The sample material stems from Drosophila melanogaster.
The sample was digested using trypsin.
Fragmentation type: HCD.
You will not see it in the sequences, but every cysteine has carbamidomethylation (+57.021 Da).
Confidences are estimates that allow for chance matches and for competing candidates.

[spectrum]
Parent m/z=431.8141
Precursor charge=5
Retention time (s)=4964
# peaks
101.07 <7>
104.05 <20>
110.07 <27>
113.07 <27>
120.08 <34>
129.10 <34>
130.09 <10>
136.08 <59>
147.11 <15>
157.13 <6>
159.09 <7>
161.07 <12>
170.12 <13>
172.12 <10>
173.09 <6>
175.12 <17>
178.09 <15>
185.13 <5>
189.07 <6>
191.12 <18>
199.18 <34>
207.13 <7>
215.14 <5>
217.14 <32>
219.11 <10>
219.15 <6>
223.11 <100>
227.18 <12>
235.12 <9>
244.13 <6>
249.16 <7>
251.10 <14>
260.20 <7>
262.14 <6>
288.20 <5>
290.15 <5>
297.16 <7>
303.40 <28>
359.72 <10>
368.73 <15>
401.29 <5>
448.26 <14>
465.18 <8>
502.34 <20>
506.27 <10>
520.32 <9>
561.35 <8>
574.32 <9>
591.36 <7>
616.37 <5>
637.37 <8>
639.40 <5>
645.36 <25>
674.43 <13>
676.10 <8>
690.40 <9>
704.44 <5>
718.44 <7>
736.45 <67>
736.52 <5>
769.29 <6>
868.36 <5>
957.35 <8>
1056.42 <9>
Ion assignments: 223.11 [a(2)]; 736.45 [y(6)]; 136.08 [Y immonium]; 110.07 [H immonium]; 502.34 [y(4)]; 104.05 [M immonium]; 175.12 [y(1)]; 368.73 [y(6)(2+)]; 251.10 [b(2)]; 359.72 [y(6)-H2O(2+)]; 718.44 [y(6)-H2O]; 401.29 [y(3)]; 639.40 [y(5)]; 288.20 [y(2)]
Top hit: SYIGMGYHNCHVPHTIIR
Confidence in the match: 90%
Modified residues: only the fixed ones | Formula: C95H143N29O25S2 | Calculated monoisotopic mass: 2154.0251 Da | Cleavages seen: 7 of 17 | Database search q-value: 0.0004 | Protein match: Glycine cleavage system P protein (Gldc, Q9VH09) | Neutral mass: 2154.034 Da | Order not fixed by the main ion series: S1-Y2, I3-V12